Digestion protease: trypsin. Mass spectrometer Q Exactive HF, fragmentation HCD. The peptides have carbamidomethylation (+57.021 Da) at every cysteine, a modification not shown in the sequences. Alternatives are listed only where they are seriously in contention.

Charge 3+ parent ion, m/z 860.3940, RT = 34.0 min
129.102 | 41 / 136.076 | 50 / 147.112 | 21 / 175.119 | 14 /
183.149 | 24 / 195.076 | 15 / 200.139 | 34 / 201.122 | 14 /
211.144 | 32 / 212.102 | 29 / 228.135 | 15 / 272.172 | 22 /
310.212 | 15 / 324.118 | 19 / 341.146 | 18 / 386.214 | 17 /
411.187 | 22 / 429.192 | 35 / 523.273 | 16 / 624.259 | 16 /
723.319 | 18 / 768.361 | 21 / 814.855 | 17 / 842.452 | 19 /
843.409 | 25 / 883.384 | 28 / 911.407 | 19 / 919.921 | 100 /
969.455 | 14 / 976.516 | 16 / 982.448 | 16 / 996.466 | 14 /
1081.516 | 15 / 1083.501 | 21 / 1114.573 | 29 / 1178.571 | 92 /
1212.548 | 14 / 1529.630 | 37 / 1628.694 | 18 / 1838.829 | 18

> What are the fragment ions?
175.119 is y1 | 183.149 is internal PI-CO | 195.076 is b2-NH3 | 201.122 is internal TV | 211.144 is internal PI | 212.102 is b2 | 272.172 is y2 | 310.212 is internal VPI | 324.118 is b3-NH3 | 341.146 is b3 | 386.214 is y3 | 523.273 is y4 | 624.259 is b6-H2O | 768.361 is y6 | 814.855 is y14²⁺ | 883.384 is y7 | 911.407 is y16-NH3²⁺ | 919.921 is y16²⁺ | 969.455 is y17²⁺ | 996.466 is y8 | 1083.501 is y9 | 1212.548 is y10 | 1529.630 is y13 | 1628.694 is y14 | 1838.829 is y16

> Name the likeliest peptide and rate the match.
NPEAETVPIVSDDESIDMNHNPR
Conf.: 0.99

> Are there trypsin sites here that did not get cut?
Missed sites: 0.

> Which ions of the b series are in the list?
b2 and b3.

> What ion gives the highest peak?
The peak at m/z 919.921 is assigned to y16²⁺, which represents the last 16 residues (PIVSDDESIDMNHNPR), charge 2+.